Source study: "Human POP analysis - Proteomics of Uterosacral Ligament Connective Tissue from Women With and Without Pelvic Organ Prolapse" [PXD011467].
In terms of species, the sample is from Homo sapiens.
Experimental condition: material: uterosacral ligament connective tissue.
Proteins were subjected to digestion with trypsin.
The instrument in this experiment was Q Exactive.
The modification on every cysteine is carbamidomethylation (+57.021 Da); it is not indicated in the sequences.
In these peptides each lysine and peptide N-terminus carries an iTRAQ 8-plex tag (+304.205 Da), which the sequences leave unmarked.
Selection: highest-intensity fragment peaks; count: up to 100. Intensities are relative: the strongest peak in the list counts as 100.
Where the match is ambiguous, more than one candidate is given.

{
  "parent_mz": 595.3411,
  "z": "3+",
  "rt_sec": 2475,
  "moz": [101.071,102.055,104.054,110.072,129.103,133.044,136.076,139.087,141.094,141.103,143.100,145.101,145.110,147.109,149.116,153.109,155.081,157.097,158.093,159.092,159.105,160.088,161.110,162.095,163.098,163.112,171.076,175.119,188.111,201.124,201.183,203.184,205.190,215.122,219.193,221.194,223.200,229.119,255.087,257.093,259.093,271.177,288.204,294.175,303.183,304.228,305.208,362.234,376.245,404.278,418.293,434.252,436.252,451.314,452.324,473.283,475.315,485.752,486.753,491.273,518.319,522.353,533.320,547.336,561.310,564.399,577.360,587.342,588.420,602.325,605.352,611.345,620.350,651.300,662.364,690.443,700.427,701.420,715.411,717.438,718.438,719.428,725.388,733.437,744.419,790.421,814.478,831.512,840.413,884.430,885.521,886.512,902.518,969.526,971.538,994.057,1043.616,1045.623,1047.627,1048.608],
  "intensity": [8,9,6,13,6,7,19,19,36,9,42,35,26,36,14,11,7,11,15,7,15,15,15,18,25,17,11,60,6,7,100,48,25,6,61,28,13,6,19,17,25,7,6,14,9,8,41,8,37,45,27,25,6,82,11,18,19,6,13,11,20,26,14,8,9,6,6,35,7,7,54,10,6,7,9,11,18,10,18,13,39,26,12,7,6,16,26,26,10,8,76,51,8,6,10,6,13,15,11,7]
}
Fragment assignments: 133.044 [imm(C(cam))], 305.208 [tag ion], 404.278 [b1+], 451.314 [y1+], 518.319 [b2+], 577.360 [a3+], 587.342 [b3-H2O+], 605.352 [b3+], 611.345 [y2+], 690.443 [a4+], 700.427 [b4-H2O+], 718.438 [b4+], 725.388 [y3+], 831.512 [b5+], 840.413 [y4+]
Peptide call: VNSIIIDNCK (99%)
Calculated monoisotopic mass: 1783.0123 Da | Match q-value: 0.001 | Protein's organism: Homo sapiens | Measured neutral mass: 1783.001 Da